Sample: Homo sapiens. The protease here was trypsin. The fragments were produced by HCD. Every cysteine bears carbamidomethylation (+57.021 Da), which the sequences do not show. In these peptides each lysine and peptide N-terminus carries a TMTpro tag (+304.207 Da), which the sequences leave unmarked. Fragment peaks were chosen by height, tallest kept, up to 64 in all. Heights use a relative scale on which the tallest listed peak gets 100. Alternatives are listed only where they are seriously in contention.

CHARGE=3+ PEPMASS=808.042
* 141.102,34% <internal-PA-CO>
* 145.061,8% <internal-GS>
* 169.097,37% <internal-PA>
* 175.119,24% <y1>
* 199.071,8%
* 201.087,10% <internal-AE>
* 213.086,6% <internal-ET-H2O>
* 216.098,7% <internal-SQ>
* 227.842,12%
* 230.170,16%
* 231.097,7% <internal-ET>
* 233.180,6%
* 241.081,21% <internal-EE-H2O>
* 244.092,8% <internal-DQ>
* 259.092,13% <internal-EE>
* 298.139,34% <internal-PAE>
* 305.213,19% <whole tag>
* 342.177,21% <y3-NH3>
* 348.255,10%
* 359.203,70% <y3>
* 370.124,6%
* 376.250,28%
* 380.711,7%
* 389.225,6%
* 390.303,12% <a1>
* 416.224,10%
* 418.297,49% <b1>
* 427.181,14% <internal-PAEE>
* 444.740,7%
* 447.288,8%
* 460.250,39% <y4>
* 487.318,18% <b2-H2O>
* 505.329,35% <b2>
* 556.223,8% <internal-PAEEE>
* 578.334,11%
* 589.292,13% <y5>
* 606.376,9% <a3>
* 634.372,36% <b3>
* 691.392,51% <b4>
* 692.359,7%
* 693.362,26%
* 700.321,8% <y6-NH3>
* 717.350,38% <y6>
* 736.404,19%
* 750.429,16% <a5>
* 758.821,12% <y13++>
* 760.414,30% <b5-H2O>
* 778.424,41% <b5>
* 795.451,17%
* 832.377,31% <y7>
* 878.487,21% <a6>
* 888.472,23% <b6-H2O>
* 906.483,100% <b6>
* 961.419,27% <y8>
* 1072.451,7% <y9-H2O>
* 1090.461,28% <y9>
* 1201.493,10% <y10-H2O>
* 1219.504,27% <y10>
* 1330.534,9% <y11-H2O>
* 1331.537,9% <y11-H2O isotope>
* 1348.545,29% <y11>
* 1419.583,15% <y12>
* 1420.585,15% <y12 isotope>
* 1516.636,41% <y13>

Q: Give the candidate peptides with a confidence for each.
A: LSEGSQPAEEEEDQETPSR (prob. 99%)